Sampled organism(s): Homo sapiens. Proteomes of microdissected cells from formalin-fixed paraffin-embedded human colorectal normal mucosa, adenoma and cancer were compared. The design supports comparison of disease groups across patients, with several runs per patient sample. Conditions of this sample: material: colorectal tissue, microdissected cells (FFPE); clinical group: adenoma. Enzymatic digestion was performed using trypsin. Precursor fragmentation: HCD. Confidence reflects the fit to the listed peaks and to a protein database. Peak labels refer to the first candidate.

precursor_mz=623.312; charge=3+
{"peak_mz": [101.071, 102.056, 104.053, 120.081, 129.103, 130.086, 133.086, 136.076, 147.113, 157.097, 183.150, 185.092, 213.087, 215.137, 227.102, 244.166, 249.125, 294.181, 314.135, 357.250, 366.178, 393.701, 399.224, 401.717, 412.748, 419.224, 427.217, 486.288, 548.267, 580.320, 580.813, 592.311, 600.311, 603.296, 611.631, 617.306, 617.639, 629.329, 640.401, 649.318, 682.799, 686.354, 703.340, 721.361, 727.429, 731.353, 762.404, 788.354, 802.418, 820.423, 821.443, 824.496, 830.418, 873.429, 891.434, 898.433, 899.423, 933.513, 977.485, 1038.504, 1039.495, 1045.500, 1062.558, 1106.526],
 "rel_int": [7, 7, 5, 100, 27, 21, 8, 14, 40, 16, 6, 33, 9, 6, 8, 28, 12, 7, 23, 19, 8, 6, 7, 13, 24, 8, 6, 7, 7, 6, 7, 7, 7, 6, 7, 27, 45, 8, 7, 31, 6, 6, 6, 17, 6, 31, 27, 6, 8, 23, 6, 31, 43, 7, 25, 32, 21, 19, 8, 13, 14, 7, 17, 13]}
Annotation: 120.08 [F immonium], 617.64 [parent-NH3+++], 830.42 [b7+], 147.11 [y1+], 649.32 [y6+], 731.35 [b6+], 762.40 [y7+], 617.31 [parent-H2O+++], 129.10 [y1-H2O+], 891.43 [y8+], 130.09 [y1-NH3+], 1038.50 [y9+], 1106.53 [b9+], 977.49 [b8+], 366.18 [b6++], 419.22 [y4+], 802.42 [a7+], 101.07 [Q immonium], 873.43 [y8-H2O+], 548.27 [y5+], 102.06 [E immonium], 603.30 [b5+], 215.14 [internal IT], 104.05 [M immonium]
Plausible peptides:
* MSREVQVFEITENSAK, 0.99
PTMs: none
Molecular formula: C79H130N22O28S
Calculated mass: 1866.9146 Da
Bond coverage: 9 of 15
Neutral mass: 1866.914 Da